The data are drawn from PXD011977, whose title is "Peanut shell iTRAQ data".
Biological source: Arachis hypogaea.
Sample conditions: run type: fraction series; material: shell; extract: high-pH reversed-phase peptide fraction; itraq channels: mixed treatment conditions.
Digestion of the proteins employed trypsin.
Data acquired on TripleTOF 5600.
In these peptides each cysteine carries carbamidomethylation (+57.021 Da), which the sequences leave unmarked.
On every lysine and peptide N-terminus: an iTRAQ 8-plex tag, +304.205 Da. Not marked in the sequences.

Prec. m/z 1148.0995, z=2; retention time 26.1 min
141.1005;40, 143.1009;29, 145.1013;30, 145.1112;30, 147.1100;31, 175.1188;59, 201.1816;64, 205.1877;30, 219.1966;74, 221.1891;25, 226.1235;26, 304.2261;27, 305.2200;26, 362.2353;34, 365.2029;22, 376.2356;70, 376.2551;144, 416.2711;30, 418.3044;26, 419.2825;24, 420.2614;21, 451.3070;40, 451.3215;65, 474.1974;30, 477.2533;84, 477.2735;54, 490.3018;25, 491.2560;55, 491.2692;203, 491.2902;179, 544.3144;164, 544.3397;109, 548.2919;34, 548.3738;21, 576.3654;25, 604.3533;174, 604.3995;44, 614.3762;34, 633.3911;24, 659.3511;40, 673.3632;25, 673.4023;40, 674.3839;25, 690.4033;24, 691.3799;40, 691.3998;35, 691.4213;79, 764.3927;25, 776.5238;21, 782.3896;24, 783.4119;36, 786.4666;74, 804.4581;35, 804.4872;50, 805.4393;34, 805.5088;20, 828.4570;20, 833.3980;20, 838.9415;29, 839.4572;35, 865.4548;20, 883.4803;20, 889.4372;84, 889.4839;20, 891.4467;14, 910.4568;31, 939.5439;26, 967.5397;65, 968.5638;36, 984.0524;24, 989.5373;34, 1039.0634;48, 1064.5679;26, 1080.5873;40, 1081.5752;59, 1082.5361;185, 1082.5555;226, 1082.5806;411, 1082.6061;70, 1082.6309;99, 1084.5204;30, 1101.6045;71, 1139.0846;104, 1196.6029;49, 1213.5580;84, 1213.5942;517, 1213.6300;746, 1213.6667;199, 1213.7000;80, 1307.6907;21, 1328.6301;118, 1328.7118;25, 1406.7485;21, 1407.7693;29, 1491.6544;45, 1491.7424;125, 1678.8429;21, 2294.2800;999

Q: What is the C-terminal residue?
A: Arginine, written R.

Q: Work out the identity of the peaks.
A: y1 (175.1188); y4 (544.3144); y5 (659.3511); y7 (889.4372); y10 (1213.6300); y11 (1328.6301); b1 (376.2551); b2 (491.2692); b3 (604.3533); b4 (691.3998); b5 (804.4872); b6 (967.5397); b7 (1082.5555); b9 (1307.6907); b10 (1406.7485); y10-17 (1196.6029); b5-18 (786.4666); b7-18 (1064.5679); a3 (576.3654); a6 (939.5439); parent-18(2+) (1139.0846); internal LSIY (477.2735)

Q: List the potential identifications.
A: AN[Deamidated]LSIYDPQVTEDQIQR - 0.99

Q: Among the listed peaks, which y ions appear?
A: y1, y4, y5, y7, y10 and y11.